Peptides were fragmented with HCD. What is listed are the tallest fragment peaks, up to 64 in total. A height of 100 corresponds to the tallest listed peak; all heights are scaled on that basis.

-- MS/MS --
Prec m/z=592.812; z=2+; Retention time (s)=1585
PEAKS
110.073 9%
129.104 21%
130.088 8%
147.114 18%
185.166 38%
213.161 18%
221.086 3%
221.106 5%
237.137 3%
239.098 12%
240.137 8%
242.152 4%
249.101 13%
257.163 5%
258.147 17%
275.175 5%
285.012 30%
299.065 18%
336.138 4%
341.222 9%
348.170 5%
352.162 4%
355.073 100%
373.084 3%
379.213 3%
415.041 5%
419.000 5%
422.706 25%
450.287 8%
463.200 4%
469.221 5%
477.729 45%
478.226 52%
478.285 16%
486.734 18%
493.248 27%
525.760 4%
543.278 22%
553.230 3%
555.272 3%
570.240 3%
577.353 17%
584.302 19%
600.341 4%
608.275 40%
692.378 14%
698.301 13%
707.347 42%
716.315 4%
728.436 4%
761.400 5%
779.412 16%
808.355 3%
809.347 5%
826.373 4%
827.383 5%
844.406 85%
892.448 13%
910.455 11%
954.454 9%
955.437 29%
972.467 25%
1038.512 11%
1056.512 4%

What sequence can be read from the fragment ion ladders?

Since the precursor at m/z 592.812 has charge 2+, its neutral mass is 1183.609 Da.

The y ladder begins at 19.018 (water plus a proton) and is read from the C-terminus:
y1 147.114: +128.096 = K
y2 275.175: +128.061 = Q
y4 493.248: +218.073 = a gap consistent with A + M(+15.99), or M + S
y5 608.275: +115.027 = D
y6 707.347: +99.072 = V
y7 844.406: +137.059 = H
y8 972.467: +128.061 = Q
Beyond the last y ion, up to the whole peptide (MH+): 212.15 = a gap consistent with L/I + V

Series: b; read from: N-terminus; start: a proton (1.007):
b2 213.161: +212.154 = a gap consistent with L/I + V
b3 341.222: +128.061 = Q
b4 478.285: +137.063 = H
b5 577.353: +99.068 = V
b6 692.378: +115.025 = D
b7 779.412: +87.034 = S
b8 910.455: +131.043 = M
b9 1038.512: +128.057 = Q
Final b -> MH+ less water: 128.09 = K

These steps get as far as <212.154>QHVDSMQK, leaving the gaps open.

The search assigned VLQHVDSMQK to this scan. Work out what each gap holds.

Gap 212.154 -> VL (212.152)
Total: 1183.602 Da calculated, 1183.609 Da from the precursor.

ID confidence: secure
Peak annotations:
110.073,imm. H
129.104,y1-18
130.088,y1-17
147.114,y1
185.166,a2
213.161,b2
237.137,HV internal
242.152,LQ internal
257.163,y2-18
258.147,y2-17
275.175,y2
341.222,b3
352.162,HVD internal
379.213,LQH internal
422.706,y7^2
450.287,a4
477.729,y8-18^2
478.226,y8-17^2
478.285,b4
486.734,y8^2
493.248,y4
543.278,y9^2
577.353,b5
584.302,p-17^2
608.275,y5
692.378,b6
707.347,y6
761.400,b7-18
779.412,b7
827.383,y7-17
844.406,y7
892.448,b8-18
910.455,b8
954.454,y8-18
955.437,y8-17
972.467,y8
1038.512,b9